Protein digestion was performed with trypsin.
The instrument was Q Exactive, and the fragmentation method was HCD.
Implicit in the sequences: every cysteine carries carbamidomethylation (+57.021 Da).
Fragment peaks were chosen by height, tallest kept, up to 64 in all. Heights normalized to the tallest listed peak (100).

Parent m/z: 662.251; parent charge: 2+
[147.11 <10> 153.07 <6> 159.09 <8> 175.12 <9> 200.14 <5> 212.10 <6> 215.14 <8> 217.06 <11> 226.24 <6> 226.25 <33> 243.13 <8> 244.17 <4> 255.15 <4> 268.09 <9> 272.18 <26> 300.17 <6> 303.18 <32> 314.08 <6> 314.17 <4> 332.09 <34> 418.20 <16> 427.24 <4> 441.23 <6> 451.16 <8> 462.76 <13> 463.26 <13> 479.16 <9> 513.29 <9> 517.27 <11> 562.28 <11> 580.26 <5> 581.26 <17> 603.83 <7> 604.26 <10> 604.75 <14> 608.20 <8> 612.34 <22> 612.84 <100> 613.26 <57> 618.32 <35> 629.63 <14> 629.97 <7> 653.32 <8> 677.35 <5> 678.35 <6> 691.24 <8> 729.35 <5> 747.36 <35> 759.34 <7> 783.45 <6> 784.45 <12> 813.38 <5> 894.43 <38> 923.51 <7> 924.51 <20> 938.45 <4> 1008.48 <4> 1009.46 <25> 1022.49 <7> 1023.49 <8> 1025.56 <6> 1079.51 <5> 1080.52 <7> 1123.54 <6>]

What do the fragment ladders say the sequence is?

The precursor has m/z 662.251 and charge 2+, which gives a neutral mass of 1322.487 Da.

Beginning at water plus a proton (19.018), read the y ions from the C-terminus:
y1 175.12: +156.10 = R
y2 303.18: +128.06 = Q
y3 418.20: +115.02 = D
y4 517.27: +99.07 = V
y5 618.32: +101.05 = T
y6 747.36: +129.04 = E
y7 894.43: +147.07 = F
y8 1009.46: +115.03 = D
Delta mass, final y ion to intact peptide (MH+): 314.03 = a gap, not read here

Combined: [314.03 Da]DFETVDQR. These steps give only the mass of each gap.

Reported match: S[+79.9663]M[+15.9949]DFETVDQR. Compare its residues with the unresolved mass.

S[+79.9663]M[+15.9949] accounts for the 314.03 gap (calc. 314.034).
Its calculated mass is 1322.485 Da, and the precursor gives 1322.487.

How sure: firm
Assigned peaks: 175.12 = y1 | 217.06 = b2-H3PO4 | 303.18 = y2 | 332.09 = b3-H3PO4 | 418.20 = y3 | 479.16 = b4-H3PO4 | 517.27 = y4 | 608.20 = b5-H3PO4 | 613.26 = p-H3PO4^2+ | 618.32 = y5 | 729.35 = y6-H2O | 747.36 = y6 | 894.43 = y7 | 1009.46 = y8